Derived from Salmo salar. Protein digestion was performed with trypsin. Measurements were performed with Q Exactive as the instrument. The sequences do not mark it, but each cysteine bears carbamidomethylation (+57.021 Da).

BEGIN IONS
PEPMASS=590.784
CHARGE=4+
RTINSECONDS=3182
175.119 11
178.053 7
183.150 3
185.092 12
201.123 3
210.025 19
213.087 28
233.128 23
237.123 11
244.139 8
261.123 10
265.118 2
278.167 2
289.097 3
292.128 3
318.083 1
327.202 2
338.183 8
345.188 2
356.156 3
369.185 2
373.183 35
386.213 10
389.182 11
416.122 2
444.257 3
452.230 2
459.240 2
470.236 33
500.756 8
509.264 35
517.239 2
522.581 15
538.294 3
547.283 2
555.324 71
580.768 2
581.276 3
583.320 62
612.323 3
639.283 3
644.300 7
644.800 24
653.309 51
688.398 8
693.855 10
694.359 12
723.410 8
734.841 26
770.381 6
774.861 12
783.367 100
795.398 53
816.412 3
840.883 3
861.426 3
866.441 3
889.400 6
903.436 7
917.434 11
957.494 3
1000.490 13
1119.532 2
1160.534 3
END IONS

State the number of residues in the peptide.
A total of 20 residues.

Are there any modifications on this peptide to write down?
No, there is none to report.

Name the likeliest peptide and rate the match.
RSEPIPDPYQCPSGFSRPNR, probability 99%

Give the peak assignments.
y1 = 175.119, internal-PS = 185.092, internal-PD = 213.087, internal-PY-CO = 233.128, b2 = 244.139, internal-PY = 261.123, internal-QC = 289.097, internal-YQ = 292.128, a3 = 345.188, b3-NH3 = 356.156, y3-NH3 = 369.185, b3 = 373.183, y3 = 386.213, internal-PYQ = 389.182, b4 = 470.236, y9-NH3^2+ = 500.756, y9^2+ = 509.264, y13^3+ = 522.581, a5 = 555.324, y10-NH3^2+ = 580.768, b5 = 583.320, y5-NH3 = 612.323, y11-H2O^2+ = 644.300, y11-NH3^2+ = 644.800, y11^2+ = 653.309, y12^2+ = 734.841, y13^2+ = 783.367, b7 = 795.398, y7-NH3 = 816.412, y14^2+ = 840.883, y15^2+ = 889.400, y8-NH3 = 903.436, y9-NH3 = 1000.490, y10-NH3 = 1160.534